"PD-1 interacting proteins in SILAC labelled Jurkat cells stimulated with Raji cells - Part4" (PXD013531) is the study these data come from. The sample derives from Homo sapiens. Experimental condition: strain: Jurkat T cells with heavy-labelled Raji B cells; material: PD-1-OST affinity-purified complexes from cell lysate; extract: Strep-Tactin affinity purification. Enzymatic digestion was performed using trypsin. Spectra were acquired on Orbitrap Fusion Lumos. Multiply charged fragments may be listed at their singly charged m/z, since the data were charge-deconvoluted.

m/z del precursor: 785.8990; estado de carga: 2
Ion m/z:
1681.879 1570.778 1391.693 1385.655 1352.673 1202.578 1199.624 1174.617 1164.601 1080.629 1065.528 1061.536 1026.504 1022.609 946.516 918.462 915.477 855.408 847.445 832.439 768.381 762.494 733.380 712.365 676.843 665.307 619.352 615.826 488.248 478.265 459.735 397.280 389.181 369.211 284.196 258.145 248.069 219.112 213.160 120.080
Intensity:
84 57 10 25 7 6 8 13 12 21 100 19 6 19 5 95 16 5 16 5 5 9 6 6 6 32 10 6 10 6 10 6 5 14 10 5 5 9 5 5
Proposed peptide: FASTVFPSDHIPSR(+10.01) [very high]
Modified residues: a heavy SILAC label on R14 | Formula: C65[13C]6H105N15[15N]4O21 | Calculated mass: 1569.7815 Da | Precursor mass error: +1.2 ppm | Bond coverage: 7 of 13 | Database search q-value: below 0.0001 | Source protein: Proteasome adapter and scaffold protein ECM29 (ECPAS, Q5VYK3) | Position in protein: 503-516 | Species: Homo sapiens | Order not fixed by the main ion series: S3-T4, P7-D9, H10-I11, P12-R14
Annotation: 120.080 = F immonium, 219.112 = b(2), 369.211 = y(3), 389.181 = b(4)-H2O, 459.735 = y(8)++, 488.248 = b(5)-H2O, 619.352 = y(5), 676.843 = y(12)++, 712.365 = y(13)++, 918.462 = y(8), 1065.528 = y(9), 1164.601 = y(10), 1202.578 = b(11), 1352.673 = y(12), 1570.778 = precursor